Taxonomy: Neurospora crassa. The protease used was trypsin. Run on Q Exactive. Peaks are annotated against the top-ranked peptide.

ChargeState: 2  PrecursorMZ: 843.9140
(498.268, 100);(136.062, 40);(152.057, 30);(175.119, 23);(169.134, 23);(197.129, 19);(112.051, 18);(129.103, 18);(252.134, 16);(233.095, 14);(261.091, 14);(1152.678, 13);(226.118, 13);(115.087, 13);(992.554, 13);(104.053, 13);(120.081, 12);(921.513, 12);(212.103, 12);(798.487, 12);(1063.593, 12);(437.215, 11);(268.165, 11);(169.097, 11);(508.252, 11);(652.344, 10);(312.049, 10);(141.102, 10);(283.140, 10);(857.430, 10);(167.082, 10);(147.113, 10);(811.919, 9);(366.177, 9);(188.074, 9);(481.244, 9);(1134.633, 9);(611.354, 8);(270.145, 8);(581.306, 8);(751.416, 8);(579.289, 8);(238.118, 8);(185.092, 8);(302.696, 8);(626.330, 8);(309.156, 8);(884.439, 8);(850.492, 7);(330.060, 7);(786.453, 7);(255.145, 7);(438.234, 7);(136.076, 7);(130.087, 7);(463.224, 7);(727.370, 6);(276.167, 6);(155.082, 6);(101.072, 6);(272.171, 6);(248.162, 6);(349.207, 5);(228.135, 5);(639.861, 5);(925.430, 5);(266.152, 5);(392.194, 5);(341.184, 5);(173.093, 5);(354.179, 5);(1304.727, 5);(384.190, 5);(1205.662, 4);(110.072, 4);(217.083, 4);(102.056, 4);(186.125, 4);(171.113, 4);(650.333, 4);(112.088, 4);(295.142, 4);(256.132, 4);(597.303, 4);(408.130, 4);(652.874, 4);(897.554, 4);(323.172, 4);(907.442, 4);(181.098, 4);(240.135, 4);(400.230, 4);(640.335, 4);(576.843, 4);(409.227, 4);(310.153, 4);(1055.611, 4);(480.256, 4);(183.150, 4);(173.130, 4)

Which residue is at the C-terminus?
R, that is, arginine.

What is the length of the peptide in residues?
It contains 18 residues.

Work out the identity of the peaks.
102.056 [E immonium]; 112.088 [R-NH3 immonium]; 175.119 [y(1)]; 212.103 [b(3)]; 226.118 [GPA internal]; 252.134 [PAT-H2O internal]; 255.145 [a(4)]; 270.145 [PAT internal]; 283.140 [b(4)]; 341.184 [PATA internal]; 366.177 [b(5)-H2O]; 384.190 [b(5)]; 437.215 [b(6)-H2O]; 480.256 [y(4)-H2O]; 481.244 [y(4)-NH3]; 498.268 [y(4)]; 508.252 [b(7)-H2O]; 579.289 [b(8)-H2O]; 581.306 [y(5)-H3PO4]; 597.303 [b(8)]; 650.333 [b(9)-H2O]; 652.344 [y(6)-H3PO4]; 751.416 [y(7)-H3PO4]; 921.513 [y(9)-H3PO4]; 992.554 [y(10)-H3PO4]; 1063.593 [y(11)-H3PO4]; 1134.633 [y(12)-H3PO4]; 1205.662 [y(13)-H3PO4]

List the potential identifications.
GGPATAAAAAVVAT(+79.97)PPER
Estimated probability: 98%
Could also be: none close

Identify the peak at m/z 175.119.
Assignment for m/z 175.119: y(1), i.e. the last residue (R), charge 1+.

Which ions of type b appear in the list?
b3, b4, b5 and b8.

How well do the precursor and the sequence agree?
The calculated m/z comes out at 843.9142, for an error of -0.2 ppm.